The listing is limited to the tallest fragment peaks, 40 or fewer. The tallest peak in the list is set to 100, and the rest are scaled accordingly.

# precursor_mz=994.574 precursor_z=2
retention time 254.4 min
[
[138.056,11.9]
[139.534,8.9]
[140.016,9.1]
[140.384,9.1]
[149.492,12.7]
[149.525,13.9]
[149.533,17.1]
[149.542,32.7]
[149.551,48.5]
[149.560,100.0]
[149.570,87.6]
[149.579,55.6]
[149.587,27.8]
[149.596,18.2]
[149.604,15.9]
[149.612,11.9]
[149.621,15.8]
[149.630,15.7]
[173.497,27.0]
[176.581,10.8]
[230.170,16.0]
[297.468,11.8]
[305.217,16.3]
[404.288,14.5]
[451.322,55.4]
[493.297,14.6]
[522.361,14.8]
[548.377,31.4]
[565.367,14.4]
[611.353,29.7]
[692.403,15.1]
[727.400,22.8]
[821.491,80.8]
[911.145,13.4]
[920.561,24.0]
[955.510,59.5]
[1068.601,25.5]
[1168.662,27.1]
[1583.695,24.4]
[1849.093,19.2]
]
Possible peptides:
* (+304.21)-STFSVEIVPIC(+57.02)K(+304.21) | 99%
Share of listed intensity explained: 30% | Backbone bonds with an ion: 7 of 11 | Source protein: 60S ribosomal export protein NMD3 (Nmd3, Q99L48) | Neutral mass: 1987.133 Da | Stretches of unproven order: S1-T2, F3-S4, V5-E6, P9-I10
Peak labels: 305.22 = cleaved tag, 451.32 = y1+, 493.30 = b2+, 611.35 = y2+, 727.40 = b4+, 821.49 = y4+, 920.56 = y5+, 955.51 = b6+, 1068.60 = b7+

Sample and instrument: Source species: Mus musculus. Digestion of the proteins employed trypsin. Acquisition: HCD on Orbitrap Fusion.